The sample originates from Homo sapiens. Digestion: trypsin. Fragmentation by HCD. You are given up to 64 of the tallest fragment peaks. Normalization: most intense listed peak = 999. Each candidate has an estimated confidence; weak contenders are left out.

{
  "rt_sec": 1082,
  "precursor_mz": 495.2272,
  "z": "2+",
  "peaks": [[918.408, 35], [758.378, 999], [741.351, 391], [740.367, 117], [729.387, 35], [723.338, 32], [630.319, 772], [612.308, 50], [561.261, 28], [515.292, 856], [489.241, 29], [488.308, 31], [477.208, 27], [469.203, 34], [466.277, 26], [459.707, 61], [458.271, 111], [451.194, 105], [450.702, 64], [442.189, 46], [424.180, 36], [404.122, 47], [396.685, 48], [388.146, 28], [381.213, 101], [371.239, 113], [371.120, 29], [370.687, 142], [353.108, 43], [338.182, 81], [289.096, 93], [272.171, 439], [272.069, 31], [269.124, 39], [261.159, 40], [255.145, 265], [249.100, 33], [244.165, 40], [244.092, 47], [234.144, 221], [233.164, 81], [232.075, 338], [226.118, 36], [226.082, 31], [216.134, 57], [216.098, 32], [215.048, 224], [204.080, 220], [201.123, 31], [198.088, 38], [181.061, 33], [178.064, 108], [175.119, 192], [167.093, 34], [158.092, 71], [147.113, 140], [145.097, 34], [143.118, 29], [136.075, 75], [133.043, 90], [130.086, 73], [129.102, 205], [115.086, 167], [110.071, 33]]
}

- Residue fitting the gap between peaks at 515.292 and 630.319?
  For a gap of 115.027, the match is aspartate (D), with residue mass 115.027.

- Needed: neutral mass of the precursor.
  988.440 Da, where the mass equals 2 times (m/z − 1.00728).

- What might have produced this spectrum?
  AC(+57.02)QDGSVPR
Estimated confidence: high

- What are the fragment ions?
  758.38: y7, 515.29: y5, 630.32: y6, 272.17: y2, 741.35: y7-NH3, 232.08: b2, 255.15: y2-NH3, 204.08: a2, 175.12: y1, 370.69: y7-H2O²⁺, 740.37: y7-H2O, 371.24: y3, 458.27: y4, 451.19: y8-NH3²⁺, 289.10: int C(+57.02)Q, 133.04: imm C(cam), 158.09: y1-NH3, 450.70: y8-H2O²⁺, 459.71: y8²⁺, 612.31: y6-H2O, 404.12: int C(+57.02)QD, 244.09: int QD, 918.41: y8, 216.10: int QD-CO, 388.15: int QDGS

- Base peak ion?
  The annotation at m/z 758.378 is y7, which stands for the last 7 residues (QDGSVPR), charge 1+.